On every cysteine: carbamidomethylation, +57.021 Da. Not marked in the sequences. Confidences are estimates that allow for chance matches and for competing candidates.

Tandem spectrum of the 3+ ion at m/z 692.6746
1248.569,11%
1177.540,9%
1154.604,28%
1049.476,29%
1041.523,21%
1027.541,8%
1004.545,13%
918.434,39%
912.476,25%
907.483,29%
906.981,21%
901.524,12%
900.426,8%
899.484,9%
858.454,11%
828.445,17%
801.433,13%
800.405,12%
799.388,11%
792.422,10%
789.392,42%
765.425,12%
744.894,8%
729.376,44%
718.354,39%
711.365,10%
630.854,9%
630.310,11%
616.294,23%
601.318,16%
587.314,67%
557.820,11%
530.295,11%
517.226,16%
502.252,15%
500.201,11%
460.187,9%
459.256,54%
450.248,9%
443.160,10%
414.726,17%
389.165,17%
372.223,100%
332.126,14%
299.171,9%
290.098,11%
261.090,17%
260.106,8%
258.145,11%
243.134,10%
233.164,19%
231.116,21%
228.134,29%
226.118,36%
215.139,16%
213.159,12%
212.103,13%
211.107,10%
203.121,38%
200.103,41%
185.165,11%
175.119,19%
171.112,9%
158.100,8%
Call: VQSSDVLVAQMEAMGASPQK [0.99]
PTMs: none | Molecular formula: C86H146N24O31S2 | Theoretical neutral mass: 2075.0027 Da | Error: -0.4 ppm | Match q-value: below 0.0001 | Protein: TRAP transporter solute receptor, DctP family (SPO2628, Q5LQ68) | Residues whose order the peaks leave open: V1-Q2, S3-D5, P18-K20
Fragment matches: y3 = 372.223, y6 = 587.314, y4 = 459.256, b7 = 729.376, y8 = 789.392, int. AQ = 200.103, y9 = 918.434, y7 = 718.354, int. PQ = 226.118, y10 = 1049.476, b2 = 228.134, b6 = 616.294, int. ME = 261.090, b8 = 828.445, int. SSDV = 389.165, b5 = 517.226, int. MEA = 332.126, int. VL = 213.159, y12 = 1248.569, y2-NH3 = 258.145, b5-NH3 = 500.201, y5 = 530.295, int. SSD = 290.098, int. VL-CO = 185.165, b7-H2O = 711.365, b2-NH3 = 211.107, int. VAQ = 299.171, int. AQME = 460.187, b9 = 899.484, y11 = 1177.540, int. VA = 171.112, b10 = 1027.541, int. QM = 260.106, y9-H2O = 900.426

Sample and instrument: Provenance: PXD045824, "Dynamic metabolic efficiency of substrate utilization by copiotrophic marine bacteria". Species listed for the study: Alteromonas macleodii and Ruegeria pomeroyi DSS-3. Sample conditions: strain: DSS-3; material: cells; medium: acetate. Protease: trypsin. The instrument in this experiment was Orbitrap Fusion.